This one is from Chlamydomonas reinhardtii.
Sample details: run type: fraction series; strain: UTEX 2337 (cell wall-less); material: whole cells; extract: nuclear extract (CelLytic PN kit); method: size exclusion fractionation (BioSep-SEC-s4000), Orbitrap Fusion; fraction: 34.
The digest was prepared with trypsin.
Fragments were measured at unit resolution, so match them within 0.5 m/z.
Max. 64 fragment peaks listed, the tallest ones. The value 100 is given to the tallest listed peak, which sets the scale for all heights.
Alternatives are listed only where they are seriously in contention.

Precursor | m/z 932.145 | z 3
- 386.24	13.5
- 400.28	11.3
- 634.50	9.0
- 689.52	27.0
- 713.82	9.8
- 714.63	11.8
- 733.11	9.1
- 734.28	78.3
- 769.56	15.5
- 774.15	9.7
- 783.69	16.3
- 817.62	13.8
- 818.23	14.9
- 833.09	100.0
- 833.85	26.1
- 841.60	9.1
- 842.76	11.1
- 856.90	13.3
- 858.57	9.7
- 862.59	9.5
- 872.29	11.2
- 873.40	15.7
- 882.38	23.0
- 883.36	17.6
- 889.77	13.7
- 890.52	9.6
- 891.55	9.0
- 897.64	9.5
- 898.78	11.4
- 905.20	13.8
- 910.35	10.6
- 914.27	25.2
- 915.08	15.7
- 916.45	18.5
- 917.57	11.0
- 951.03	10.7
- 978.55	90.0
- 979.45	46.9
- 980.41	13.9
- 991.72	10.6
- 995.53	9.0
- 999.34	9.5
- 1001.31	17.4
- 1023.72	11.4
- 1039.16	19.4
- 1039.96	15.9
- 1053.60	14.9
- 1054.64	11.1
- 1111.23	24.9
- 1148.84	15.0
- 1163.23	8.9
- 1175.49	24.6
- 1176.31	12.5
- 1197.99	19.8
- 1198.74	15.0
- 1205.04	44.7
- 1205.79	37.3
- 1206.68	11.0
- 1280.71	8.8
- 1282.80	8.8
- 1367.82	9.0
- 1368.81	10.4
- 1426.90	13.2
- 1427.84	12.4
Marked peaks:
400.28: y3+
769.56: y7+
916.45: y8+
1053.60: y9+
1426.90: y12+
842.76: y15++
1205.04: y23++
386.24: b3+
910.35: b9+
1023.72: b10+
1280.71: b13+
1367.82: b14+
733.11: b15++
1197.99: b23++
734.28: b7-H2O+
917.57: y8+ iso1
1054.64: y9+ iso1
1427.84: y12+ iso1
Candidate: RNDPATPSALSGLSPYLHFGQLAPQR selected as M+1 - 0.75
Measured neutral mass: 2793.413 Da (M+1 peak)